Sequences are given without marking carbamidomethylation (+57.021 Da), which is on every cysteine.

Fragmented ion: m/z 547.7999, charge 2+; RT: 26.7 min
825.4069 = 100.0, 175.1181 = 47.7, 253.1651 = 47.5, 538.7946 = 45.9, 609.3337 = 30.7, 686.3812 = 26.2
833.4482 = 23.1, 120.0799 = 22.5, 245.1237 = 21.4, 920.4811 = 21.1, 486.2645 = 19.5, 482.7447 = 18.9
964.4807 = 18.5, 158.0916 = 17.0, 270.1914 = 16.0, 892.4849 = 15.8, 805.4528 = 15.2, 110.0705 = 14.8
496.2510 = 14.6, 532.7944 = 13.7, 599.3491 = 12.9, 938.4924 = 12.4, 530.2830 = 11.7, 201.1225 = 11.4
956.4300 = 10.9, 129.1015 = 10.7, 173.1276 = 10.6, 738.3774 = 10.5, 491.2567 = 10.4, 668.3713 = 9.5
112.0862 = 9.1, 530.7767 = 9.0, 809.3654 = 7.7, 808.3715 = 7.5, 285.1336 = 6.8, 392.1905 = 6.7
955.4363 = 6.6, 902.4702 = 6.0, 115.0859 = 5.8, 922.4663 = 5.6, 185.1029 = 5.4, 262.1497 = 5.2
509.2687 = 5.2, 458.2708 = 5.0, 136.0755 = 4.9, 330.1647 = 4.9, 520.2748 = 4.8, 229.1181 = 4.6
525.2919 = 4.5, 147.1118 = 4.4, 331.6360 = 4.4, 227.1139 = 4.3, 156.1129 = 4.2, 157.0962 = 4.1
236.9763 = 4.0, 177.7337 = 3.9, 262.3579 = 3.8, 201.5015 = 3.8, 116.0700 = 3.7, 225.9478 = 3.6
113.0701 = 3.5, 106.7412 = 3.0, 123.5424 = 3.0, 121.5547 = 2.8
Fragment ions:
112.09  R-NH3 immonium
120.08  F immonium
158.09  y1-NH3
173.13  internal-LS-CO
175.12  y1
201.12  internal-LS
245.12  y2-NH3
253.17  b2-NH3
262.15  y2
270.19  b2
330.16  internal-SEL
392.19  y3-NH3
458.27  a4
482.74  y8-NH3^2
486.26  b4
491.26  y8^2
496.25  y4
538.79  precursor-H2O^2
599.35  b5
609.33  y5
668.37  b6-H2O
686.38  b6
738.38  y6
805.45  a7
825.41  y7
833.45  b7
892.48  a8
902.47  b8-H2O
920.48  b8
964.48  y8-NH3
Peptide candidates:
1. IRSELSFSR, 99%
Modified residues: none
Calculated monoisotopic mass: 1093.5880 Da
Share of listed intensity explained: 75%
Taxon: Flavobacterium johnsoniae
Measured neutral mass: 1093.585 Da

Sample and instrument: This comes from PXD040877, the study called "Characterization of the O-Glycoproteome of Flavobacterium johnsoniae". Sample source (organism): Flavobacterium johnsoniae UW101. Conditions of this sample: strain: UW101; extract: SDS-PAGE gel bands, trypsin digest. The protease here was trypsin. Spectrometer: Orbitrap Fusion Lumos.